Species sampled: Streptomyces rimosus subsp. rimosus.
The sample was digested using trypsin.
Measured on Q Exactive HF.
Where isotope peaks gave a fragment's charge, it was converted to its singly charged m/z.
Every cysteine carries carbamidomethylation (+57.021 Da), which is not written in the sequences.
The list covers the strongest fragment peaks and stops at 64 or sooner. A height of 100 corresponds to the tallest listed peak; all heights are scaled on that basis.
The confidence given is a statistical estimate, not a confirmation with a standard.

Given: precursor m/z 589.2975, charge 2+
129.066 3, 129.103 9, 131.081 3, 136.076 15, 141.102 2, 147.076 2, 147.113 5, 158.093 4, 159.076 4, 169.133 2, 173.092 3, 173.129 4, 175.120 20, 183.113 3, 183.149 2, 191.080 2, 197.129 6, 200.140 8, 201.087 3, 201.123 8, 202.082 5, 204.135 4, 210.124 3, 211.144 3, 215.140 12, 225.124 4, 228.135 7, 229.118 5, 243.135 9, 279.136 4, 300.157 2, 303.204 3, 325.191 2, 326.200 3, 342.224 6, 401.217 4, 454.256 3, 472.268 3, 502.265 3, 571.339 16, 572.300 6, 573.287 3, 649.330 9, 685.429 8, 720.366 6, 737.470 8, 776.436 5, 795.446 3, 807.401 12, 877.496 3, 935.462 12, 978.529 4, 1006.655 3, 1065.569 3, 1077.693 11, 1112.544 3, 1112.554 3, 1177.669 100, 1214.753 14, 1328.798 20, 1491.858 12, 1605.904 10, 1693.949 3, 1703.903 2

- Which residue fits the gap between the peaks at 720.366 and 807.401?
  Spacing 87.035 -> serine (S), residue mass 87.032.

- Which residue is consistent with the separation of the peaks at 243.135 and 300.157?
  Between the peaks lies a gap of 57.022, matching glycine (G), for which the residue mass is 57.021.

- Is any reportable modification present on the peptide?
  No, none to report.

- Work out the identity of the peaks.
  [(175.120, "y1 +R"), (401.217, "y3 +PE"), (502.265, "y4 +T"), (649.330, "y5 +F"), (720.366, "y6 +A"), (807.401, "y7 +S"), (935.462, "y9 +GA"), (243.135, "b2 +EL"), (300.157, "b3 +G"), (158.093, "y1-NH3"), (225.124, "b2-H2O"), (215.140, "a2")]

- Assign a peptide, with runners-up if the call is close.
  ELGASAFTPER (prob. 0.99)